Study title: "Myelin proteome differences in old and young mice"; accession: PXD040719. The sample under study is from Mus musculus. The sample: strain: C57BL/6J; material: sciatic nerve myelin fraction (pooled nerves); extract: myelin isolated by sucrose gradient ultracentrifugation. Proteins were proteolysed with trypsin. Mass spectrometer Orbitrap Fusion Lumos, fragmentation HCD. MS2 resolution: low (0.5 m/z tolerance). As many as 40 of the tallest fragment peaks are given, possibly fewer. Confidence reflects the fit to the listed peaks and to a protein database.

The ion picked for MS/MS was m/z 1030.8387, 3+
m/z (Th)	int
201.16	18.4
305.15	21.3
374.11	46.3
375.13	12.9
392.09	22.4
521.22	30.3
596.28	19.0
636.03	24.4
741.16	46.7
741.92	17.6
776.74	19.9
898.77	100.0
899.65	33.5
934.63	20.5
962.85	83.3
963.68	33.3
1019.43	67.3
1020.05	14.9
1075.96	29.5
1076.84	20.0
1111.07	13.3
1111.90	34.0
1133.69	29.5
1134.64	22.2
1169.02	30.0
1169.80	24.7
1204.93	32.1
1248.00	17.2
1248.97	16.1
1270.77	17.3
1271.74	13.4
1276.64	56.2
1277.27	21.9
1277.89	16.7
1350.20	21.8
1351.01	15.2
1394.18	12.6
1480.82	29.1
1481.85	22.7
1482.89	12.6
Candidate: unknown